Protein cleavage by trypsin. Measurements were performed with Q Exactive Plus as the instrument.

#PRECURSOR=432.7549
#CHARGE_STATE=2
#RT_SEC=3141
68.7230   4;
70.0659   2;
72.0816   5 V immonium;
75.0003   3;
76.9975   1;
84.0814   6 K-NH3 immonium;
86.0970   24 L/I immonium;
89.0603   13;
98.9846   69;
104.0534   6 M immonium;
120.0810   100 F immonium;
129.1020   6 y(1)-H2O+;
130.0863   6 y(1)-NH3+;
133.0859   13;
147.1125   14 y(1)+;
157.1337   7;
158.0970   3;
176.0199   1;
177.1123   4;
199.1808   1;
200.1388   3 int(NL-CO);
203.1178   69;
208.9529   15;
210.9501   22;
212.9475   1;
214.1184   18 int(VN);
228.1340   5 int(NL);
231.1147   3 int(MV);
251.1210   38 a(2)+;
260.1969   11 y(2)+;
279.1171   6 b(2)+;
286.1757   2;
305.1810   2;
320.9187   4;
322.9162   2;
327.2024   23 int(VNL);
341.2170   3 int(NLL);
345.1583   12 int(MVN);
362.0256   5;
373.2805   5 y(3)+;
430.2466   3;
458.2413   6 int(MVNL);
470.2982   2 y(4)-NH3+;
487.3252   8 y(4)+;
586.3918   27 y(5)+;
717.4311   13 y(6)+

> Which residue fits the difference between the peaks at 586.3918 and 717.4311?
Gap 131.0393: methionine (M), residue mass 131.0405.

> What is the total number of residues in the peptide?
Number of residues: 7.

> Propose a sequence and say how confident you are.
FMVNLLK
Match confidence: almost certain, 99%